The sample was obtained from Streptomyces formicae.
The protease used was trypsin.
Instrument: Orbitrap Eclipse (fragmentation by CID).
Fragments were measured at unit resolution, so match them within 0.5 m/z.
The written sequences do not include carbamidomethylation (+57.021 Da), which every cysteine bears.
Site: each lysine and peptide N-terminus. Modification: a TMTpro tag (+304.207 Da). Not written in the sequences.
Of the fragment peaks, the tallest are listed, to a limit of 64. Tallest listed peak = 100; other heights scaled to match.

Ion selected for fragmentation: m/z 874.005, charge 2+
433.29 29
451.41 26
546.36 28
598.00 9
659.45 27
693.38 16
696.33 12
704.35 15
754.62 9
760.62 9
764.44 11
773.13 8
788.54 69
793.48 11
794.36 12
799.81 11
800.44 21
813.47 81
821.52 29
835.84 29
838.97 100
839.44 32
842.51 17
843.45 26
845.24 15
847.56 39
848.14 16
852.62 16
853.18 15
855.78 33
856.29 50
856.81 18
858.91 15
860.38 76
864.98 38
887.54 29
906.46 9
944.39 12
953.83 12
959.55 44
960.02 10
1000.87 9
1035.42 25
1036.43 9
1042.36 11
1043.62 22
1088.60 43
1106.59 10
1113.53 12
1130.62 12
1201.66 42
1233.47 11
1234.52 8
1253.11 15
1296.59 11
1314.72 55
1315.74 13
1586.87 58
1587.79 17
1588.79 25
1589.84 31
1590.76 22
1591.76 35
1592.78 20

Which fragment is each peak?
y(7) = 704.35, y(9) = 860.38, y(10) = 959.55, y(11) = 1088.60, y(12) = 1201.66, y(13) = 1314.72, b(2) = 546.36, b(3) = 659.45, b(4) = 788.54, b(5) = 887.54, b(7) = 1043.62, b(8) = 1130.62, y(9)-NH3 = 843.45, b(1) or y(4) = 433.29, prec-H2O^2+ = 864.98, y(13) isotope = 1315.74

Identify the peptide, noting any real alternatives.
QLLEVGVSIANSGR
Est. probability: 99%

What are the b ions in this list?
b2, b3, b4, b5, b7 and b8.

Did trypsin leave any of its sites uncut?
None were missed.